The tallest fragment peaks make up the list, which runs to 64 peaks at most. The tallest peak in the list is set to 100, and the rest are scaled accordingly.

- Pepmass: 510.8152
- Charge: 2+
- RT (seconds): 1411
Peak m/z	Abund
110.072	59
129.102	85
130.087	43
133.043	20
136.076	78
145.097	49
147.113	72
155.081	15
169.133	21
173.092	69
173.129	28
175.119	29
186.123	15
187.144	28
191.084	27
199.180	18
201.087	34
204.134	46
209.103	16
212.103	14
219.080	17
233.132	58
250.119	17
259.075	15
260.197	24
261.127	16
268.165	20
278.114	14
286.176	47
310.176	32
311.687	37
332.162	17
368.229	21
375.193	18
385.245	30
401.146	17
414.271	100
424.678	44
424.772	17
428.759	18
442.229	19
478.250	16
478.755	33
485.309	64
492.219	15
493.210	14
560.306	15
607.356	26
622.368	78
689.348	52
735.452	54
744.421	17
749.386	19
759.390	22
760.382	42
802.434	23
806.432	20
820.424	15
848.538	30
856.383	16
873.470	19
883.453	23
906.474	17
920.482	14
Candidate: TAIIHAPIGK
ID confidence: very high
PTMs: none | Theoretical neutral mass: 1019.6128 Da | Precursor mass error: +3.0 ppm | Share of listed intensity explained: 49% | Backbone bonds with an ion: 7 of 9 | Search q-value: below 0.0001 | Observed mass: 1019.616 Da | Order not fixed by the main ion series: T1-A2, P7-I8
Fragment assignments: [(110.072, "H immonium"), (129.102, "y1-H2O"), (130.087, "y1-NH3"), (145.097, "a2"), (147.113, "y1"), (155.081, "b2-H2O"), (173.092, "b2"), (186.123, "y2-H2O"), (204.134, "y2"), (209.103, "int(HA)"), (268.165, "b3-H2O"), (286.176, "b3"), (311.687, "y6^2"), (368.229, "y7^2"), (414.271, "y4"), (424.772, "y8^2"), (428.759, "b9-H2O^2"), (485.309, "y5"), (607.356, "b6"), (622.368, "y6"), (735.452, "y7"), (848.538, "y8")]

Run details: The sample was taken from Moorella thermoacetica ATCC 39073. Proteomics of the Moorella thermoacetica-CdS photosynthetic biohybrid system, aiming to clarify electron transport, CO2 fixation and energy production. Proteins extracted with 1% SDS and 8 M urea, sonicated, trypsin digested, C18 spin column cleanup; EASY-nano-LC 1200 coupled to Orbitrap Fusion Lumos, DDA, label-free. Recorded for this sample: strain: ATCC 39073. Digestion: trypsin. Tandem mass spectra were obtained on Orbitrap Fusion Lumos by means of HCD fragmentation.